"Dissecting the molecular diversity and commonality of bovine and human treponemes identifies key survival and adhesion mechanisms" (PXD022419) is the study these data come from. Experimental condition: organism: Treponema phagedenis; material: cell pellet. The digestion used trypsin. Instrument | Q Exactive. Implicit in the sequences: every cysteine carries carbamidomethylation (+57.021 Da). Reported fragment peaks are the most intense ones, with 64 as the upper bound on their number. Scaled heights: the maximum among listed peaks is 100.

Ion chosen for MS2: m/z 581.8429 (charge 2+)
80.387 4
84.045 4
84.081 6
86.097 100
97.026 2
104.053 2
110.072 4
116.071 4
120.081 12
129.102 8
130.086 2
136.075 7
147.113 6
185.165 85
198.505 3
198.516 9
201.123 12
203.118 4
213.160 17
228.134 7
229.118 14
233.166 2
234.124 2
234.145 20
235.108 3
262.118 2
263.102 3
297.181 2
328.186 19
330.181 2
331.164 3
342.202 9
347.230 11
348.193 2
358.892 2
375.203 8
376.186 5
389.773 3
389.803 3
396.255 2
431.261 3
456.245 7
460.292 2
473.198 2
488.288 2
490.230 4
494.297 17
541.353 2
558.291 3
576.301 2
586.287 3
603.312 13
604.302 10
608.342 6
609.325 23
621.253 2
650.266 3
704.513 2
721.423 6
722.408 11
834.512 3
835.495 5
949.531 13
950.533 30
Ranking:
1. VIDLLN[Deamidated]FISK	95%
PTMs: deamidation on N6; Formula: C55H91N11O16; Theoretical neutral mass: 1161.6645 Da; Share of listed intensity explained: 67%; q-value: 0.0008; Measured neutral mass: 1161.671 Da; Residues whose order the peaks leave open: V1-I2
Ion assignments:
* 86.097 = imm. L/I
* 185.165 = a2
* 609.325 = y5
* 234.145 = y2
* 328.186 = b3
* 213.160 = b2
* 494.297 = y4
* 229.118 = ID internal
* 201.123 = IS internal
* 120.081 = imm. F
* 722.408 = y6
* 347.230 = y3
* 342.202 = IDL internal
* 129.102 = y1-H2O
* 147.113 = y1
* 84.081 = imm. K-NH3
* 376.186 = LN[Deamidated]F internal
* 835.495 = y7
* 235.108 = N[Deamidated]F-CO internal
* 263.102 = N[Deamidated]F internal
* 348.193 = FIS internal
* 130.086 = y1-NH3
* 330.181 = FIS-H2O internal